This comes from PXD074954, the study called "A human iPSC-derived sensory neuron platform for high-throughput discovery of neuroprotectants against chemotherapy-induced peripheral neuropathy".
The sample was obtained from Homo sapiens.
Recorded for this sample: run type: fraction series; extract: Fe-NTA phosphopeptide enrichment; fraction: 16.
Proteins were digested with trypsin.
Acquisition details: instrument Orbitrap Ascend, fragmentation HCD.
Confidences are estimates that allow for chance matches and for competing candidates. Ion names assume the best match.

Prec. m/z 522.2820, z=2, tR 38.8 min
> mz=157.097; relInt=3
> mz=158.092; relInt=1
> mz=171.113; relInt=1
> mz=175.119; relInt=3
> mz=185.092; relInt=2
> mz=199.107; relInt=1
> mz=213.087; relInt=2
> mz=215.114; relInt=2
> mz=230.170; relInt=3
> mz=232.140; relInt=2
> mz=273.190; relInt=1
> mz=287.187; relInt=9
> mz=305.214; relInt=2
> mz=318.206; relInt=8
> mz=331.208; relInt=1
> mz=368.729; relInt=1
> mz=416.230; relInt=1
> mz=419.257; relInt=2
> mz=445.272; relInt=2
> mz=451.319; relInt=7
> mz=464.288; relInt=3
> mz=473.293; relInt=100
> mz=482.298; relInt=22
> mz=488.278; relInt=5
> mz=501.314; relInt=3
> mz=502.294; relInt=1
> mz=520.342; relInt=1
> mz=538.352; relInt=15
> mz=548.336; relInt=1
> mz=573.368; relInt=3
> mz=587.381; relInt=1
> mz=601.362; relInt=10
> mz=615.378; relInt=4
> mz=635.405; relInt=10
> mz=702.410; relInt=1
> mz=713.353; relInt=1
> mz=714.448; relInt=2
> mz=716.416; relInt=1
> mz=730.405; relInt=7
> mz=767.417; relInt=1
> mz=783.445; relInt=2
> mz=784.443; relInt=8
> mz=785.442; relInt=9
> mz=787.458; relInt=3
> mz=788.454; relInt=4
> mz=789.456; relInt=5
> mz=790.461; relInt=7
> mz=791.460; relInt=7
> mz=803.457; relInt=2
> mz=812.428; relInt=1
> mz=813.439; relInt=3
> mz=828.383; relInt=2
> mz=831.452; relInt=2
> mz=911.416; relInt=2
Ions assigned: 175.119 y1, 232.140 y2, 331.208 y3, 501.314 y5, 713.353 b4, 812.428 b5, 158.092 y1-NH3, 215.114 y2-NH3, 445.272 b2-H3PO4, 502.294 b3-H3PO4, 615.378 b4-H3PO4, 714.448 b5-H3PO4, 473.293 precursor-H3PO4^2, 157.097 internal-VG, 171.113 internal-GL, 305.214 cleaved tag
Hits:
#1 (tmtpro)-AS(ph)GLVGR | fairly confident, 85%
#2 (tmtpro)-S(ph)AGLVGR | doubtful, 15%
The evidence is split between these peptides.
Chemical formula: C35[13C]7H76N11[15N]2O15P | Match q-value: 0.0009 | Taxon: Homo sapiens | Order not shown by the fragments: A1-S2, G3-L4